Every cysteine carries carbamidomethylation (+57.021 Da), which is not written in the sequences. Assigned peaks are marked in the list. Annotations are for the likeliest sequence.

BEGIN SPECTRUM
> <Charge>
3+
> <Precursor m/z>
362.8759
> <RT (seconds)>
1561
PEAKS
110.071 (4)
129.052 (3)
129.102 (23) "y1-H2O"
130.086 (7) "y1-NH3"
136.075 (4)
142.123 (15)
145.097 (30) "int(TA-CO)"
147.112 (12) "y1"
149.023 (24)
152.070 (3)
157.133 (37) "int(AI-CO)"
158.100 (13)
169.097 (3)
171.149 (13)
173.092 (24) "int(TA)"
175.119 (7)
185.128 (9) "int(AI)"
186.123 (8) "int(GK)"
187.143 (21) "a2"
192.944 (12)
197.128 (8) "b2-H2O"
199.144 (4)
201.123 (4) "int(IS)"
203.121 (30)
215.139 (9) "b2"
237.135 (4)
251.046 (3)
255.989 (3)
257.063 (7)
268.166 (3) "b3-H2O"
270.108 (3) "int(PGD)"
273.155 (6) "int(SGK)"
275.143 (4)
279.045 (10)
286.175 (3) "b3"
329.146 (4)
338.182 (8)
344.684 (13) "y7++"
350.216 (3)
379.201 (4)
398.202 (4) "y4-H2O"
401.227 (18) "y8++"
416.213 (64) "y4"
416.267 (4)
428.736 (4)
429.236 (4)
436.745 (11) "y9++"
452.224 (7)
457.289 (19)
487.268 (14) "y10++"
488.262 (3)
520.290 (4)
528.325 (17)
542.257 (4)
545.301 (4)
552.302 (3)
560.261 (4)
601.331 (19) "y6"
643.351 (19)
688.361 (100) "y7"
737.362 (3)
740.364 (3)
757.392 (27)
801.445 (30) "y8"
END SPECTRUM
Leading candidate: ITAISGKPGDK
Assignment confidence: secure, 99%
Could also be: none in contention
Chemical formula: C47H83N13O16; Precursor error: -2.0 ppm; Intensity explained: 60%; Bonds covered: 7 of 10; Measured neutral mass: 1085.606 Da; Residues the ladder does not order: G6-K7, P8-D10

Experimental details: The sample material stems from Homo sapiens. The method of fragmentation was HCD.